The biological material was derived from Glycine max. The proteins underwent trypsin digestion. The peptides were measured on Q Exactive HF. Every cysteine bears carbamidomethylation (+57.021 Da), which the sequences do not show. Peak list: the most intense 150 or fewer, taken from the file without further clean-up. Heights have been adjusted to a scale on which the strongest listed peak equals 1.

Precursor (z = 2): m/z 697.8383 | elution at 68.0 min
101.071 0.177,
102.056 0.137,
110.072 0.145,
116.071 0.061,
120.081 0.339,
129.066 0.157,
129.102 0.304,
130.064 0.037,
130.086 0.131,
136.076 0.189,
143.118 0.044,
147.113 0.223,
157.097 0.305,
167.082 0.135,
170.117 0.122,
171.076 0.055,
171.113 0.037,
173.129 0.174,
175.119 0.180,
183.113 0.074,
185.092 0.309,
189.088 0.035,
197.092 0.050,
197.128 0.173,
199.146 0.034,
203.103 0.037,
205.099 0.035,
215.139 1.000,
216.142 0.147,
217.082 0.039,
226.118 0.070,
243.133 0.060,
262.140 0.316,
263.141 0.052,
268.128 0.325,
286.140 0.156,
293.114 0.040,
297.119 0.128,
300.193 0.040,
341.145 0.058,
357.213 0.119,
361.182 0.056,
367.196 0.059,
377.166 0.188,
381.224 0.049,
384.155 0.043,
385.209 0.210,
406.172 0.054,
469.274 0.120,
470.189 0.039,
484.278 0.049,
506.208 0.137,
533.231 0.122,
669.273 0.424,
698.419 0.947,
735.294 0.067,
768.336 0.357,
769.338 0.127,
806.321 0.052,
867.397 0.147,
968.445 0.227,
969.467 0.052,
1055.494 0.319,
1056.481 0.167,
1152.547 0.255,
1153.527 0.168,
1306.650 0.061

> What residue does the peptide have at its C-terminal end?
Lysine (K)

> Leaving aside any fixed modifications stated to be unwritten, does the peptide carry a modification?
No modification to report.

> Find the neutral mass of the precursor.
Applying (m/z − 1.00728) × 2 yields 1393.662 Da.

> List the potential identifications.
{"EIPSTVVYEDDK": "99%"}

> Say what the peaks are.
102.056 (a(1)) | 129.102 (y(1)-H2O) | 130.086 (y(1)-NH3) | 136.076 (Imm-Y) | 147.113 (y(1)) | 157.097 (int. PS-CO) | 167.082 (int. PS-H2O) | 171.076 (int. ST-H2O) | 185.092 (int. PS) | 189.088 (int. ST) | 215.139 (a(2)) | 216.142 (a(2) iso1) | 243.133 (b(2)) | 262.140 (y(2)) | 263.141 (int. VY) | 268.128 (int. PST-H2O) | 286.140 (int. PST) | 293.114 (int. YE) | 300.193 (int. TVV) | 377.166 (y(3)) | 385.209 (int. PSTV) | 484.278 (int. PSTVV) | 506.208 (y(4)) | 669.273 (y(5)) | 768.336 (y(6)) | 769.338 (y(6) iso1) | 1055.494 (y(9)) | 1152.547 (y(10))
Probable co-eluting peptide: SEPQDEPPEFGAASDGDADR, 3+, precursor 697.29. Ions: 175.119 (y(1)) | 217.082 (b(2)) | 361.182 (y(3)) | 533.231 (y(5)) | 735.294 (y(7)) | 806.321 (y(8))